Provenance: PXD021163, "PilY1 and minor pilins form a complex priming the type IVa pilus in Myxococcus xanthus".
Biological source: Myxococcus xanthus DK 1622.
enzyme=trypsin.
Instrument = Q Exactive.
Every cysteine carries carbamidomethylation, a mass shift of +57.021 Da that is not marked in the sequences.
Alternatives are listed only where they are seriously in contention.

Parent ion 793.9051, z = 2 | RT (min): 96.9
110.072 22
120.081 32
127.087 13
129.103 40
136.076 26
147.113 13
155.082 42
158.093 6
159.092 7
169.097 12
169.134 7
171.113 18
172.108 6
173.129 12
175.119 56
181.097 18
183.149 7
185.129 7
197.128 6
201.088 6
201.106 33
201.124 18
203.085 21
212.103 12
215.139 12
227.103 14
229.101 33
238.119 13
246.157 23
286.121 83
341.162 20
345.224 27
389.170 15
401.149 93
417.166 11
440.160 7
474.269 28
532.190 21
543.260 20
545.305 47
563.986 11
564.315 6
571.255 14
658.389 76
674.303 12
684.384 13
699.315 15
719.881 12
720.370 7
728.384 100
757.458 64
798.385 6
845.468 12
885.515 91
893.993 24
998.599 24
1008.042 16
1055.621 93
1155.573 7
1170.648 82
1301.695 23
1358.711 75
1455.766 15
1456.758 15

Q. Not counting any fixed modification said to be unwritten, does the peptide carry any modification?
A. Nope.

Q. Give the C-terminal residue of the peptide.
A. Residue: arginine (R).

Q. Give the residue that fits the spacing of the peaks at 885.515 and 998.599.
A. Observed 113.084, residue mass 113.084, matched to leucine or isoleucine (L/I).

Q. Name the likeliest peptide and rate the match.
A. MPGMDGLQVLAEVAR - high, 99%

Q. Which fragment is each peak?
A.
m/z 175.119: y1
m/z 246.157: y2
m/z 345.224: y3
m/z 474.269: y4
m/z 545.305: y5
m/z 658.389: y6
m/z 757.458: y7
m/z 885.515: y8
m/z 998.599: y9
m/z 1055.621: y10
m/z 1170.648: y11
m/z 1301.695: y12
m/z 1358.711: y13
m/z 1455.766: y14
m/z 728.384: y14²⁺
m/z 229.101: b2
m/z 286.121: b3
m/z 417.166: b4
m/z 532.190: b5
m/z 158.093: y1-NH3
m/z 201.106: a2
m/z 389.170: a4
m/z 127.087: PG-CO internal
m/z 155.082: PG internal
m/z 171.113: GL internal
m/z 185.129: LA internal
m/z 201.088: AE internal
m/z 401.149: PGMD internal
m/z 571.255: PGMDGL internal
m/z 1456.758: y14 isotope

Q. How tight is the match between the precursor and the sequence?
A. Compared with the calculated m/z (793.9051), the error amounts to 0.0 ppm.